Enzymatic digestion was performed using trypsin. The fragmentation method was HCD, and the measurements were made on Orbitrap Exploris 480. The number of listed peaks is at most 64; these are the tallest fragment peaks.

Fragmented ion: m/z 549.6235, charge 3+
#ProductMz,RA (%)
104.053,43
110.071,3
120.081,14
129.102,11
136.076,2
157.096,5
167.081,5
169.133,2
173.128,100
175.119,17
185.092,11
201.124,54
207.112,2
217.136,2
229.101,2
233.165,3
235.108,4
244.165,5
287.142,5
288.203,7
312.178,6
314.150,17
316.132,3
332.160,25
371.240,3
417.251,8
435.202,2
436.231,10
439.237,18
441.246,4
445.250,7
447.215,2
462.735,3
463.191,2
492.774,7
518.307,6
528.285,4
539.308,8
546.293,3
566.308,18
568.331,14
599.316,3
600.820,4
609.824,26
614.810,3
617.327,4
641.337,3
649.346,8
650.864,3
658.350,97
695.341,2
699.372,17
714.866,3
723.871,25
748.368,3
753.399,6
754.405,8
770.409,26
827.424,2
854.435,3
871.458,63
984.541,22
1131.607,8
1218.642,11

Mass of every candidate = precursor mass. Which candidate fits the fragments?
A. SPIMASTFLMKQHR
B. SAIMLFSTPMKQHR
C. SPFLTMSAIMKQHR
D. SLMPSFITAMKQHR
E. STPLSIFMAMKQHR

D, which is SLMPSFITAMKQHR.

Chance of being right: 99%
What each peak is: 175.119 = y1 | 312.178 = y2 | 568.331 = y4 | 699.372 = y5 | 770.409 = y6 | 871.458 = y7 | 436.231 = y7(2+) | 984.541 = y8 | 492.774 = y8(2+) | 1131.607 = y9 | 566.308 = y9(2+) | 1218.642 = y10 | 609.824 = y10(2+) | 658.350 = y11(2+) | 439.237 = y11(3+) | 723.871 = y12(2+) | 201.124 = b2 | 332.160 = b3 | 854.435 = y7-NH3 | 600.820 = y10-H2O(2+) | 649.346 = y11-H2O(2+) | 714.866 = y12-H2O(2+) | 314.150 = b3-H2O | 173.128 = a2 | 157.096 = int. PS-CO | 167.081 = int. PS-H2O | 185.092 = int. PS | 207.112 = int. SF-CO | 229.101 = int. MP | 235.108 = int. SF | 316.132 = int. MPS | 546.293 = int. PSFIT | 617.327 = int. PSFITA | 104.053 = Imm-M | 110.071 = Imm-H | 120.081 = Imm-F